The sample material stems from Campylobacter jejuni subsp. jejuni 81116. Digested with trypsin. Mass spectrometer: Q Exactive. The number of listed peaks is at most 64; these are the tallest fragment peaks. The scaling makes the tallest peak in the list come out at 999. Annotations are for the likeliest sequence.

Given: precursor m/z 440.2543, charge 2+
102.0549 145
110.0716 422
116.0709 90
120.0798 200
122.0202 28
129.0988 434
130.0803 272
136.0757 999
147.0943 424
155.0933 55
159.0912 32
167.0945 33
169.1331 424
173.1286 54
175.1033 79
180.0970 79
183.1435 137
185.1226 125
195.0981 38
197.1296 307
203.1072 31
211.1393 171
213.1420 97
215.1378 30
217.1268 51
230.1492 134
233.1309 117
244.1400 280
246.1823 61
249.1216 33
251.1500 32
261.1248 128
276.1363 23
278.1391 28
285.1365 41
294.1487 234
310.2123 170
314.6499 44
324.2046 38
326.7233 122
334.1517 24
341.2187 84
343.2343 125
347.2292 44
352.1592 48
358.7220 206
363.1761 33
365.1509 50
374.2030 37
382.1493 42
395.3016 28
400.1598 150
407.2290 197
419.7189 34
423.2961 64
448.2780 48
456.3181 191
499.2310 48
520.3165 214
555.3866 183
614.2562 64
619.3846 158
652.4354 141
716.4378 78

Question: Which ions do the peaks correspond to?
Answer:
- 136.0757: immonium Y
- 294.1487: y2
- 520.3165: y4
- 358.7220: y6^2
- 407.2290: y3
- 456.3181: y4-64
- 555.3866: y5-64
- 310.2123: internal-PVI
- 619.3846: y5
- 652.4354: y6-64
- 230.1492: y2-64
- 261.1248: b2
- 343.2343: y3-64
- 326.7233: y6-64^2
- 233.1309: a2
- 716.4378: y6
- 423.2961: internal-PVIL
- 276.1363: y2-18

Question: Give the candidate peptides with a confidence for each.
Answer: YPVILM[Oxidation]K
Probability: 0.99

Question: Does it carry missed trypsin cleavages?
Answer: No, none.

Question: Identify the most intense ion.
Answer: The ion observed at m/z 136.0757 is immonium Y. It represents the immonium ion of tyrosine.